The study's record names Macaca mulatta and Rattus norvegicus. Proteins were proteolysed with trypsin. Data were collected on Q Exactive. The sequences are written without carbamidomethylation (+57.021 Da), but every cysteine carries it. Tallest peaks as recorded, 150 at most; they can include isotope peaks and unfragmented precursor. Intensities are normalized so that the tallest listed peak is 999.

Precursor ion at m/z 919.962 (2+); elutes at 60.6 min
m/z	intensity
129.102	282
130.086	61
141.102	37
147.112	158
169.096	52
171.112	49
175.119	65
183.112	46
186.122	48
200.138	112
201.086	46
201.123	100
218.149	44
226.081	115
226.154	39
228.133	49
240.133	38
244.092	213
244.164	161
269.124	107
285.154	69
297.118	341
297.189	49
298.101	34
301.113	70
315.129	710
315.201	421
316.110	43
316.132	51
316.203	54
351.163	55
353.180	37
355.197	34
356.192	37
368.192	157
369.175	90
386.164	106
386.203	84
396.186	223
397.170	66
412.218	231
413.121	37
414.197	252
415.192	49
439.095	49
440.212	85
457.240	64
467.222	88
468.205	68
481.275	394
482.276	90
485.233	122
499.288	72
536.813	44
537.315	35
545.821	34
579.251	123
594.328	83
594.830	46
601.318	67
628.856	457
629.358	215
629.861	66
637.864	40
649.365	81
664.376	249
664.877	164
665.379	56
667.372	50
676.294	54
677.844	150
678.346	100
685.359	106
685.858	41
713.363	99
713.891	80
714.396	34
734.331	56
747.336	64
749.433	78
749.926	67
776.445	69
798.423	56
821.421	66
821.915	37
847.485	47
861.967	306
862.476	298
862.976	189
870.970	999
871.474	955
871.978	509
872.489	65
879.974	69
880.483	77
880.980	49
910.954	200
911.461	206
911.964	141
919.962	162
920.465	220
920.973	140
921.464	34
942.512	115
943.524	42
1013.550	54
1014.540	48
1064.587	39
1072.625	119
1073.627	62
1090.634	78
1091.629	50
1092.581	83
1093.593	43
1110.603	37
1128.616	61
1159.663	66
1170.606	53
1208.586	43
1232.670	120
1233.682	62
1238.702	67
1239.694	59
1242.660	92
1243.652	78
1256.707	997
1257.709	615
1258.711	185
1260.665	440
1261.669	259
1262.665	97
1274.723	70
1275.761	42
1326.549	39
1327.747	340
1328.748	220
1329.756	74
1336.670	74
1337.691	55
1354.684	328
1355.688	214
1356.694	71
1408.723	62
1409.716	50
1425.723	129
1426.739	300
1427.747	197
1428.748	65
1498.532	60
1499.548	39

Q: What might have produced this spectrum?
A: ENAVAPSPVRAPAPS(ph)PAK [99%]

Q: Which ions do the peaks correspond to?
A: 870.970 precursor-H3PO4++, 1256.707 y13-H3PO4, 871.474 precursor-H3PO4++ M+1, 315.129 b3, 1257.709 y13-H3PO4 M+1, 871.978 precursor-H3PO4++ M+2, 628.856 y13-H3PO4++, 1260.665 b13, 315.201 y3, 481.275 y5-H3PO4, 297.118 b3-H2O, 1327.747 y14-H3PO4, 1354.684 y13, 1426.739 b15-H3PO4, 129.102 y1-H2O, 1261.669 b13 M+1, 414.197 b4, 664.376 y14-H3PO4++, 396.186 b4-H2O, 920.465 precursor++ M+1, 1328.748 y14-H3PO4 M+1, 629.358 y13-H3PO4++ M+1, 1355.688 y13 M+1, 244.092 b2, 911.461 precursor-H2O++ M+1, 910.954 precursor-H2O++, 1427.747 b15-H3PO4 M+1, 1258.711 y13-H3PO4 M+2, 664.877 y14-H3PO4++ M+1, 919.962 precursor++, 147.112 y1, 677.844 y13++, 911.964 precursor-H2O++ M+2, 920.973 precursor++ M+2, 1425.723 y14, 579.251 y5, 485.233 b5, 1232.670 a13, 1072.625 y11-H3PO4, 226.081 b2-H2O, 200.138 y2-H2O, 678.346 y13++ M+1, 201.123 y2-NH3, 713.363 y14++, 1262.665 b13 M+2, 1242.660 b13-H2O, 482.276 y5-H3PO4 M+1, 467.222 b5-H2O, 386.203 a4, 1092.581 b11, 649.365 y7-H3PO4, 749.433 y16-H3PO4++, 1336.670 y13-H2O, 1329.756 y14-H3PO4 M+2, 1356.694 y13 M+2, 285.154 int. NAV, 468.205 b5-NH3, 397.170 b4-NH3, 629.861 y13-H3PO4++ M+2, 1159.663 y12-H3PO4, 1428.748 b15-H3PO4 M+2, 457.240 a5, 747.336 y7, 1073.627 y11-H3PO4 M+1, 1233.682 a13 M+1, 130.086 y1-NH3, 798.423 y16++, 665.379 y14-H3PO4++ M+2, 316.203 y3 M+1, 1170.606 y11, 169.096 int. AP, 316.132 b3 M+1, 171.112 int. AV, 297.189 y3-H2O, 536.813 y11-H3PO4++, 218.149 y2, 1093.593 b11 M+1, 1064.587 a11, 240.133 int. APA, 141.102 int. AP-CO, 353.180 int. APSP, 356.192 int. NAVA, 537.315 int. PSPVR, 355.197 int. VAPS, 298.101 b3-NH3

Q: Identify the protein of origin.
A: Paralemmin-1 (PALM, A0A1D5Q535, Macaca mulatta), residues 263 to 280; the same sequence is also encoded elsewhere (other genes: 1).

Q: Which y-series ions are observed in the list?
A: y1, y2, y3, y5, y7, y11, y13, y14 and y16.

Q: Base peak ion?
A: m/z 870.970 is assigned as precursor-H3PO4++, that is, the whole peptide after loss of phosphoric acid.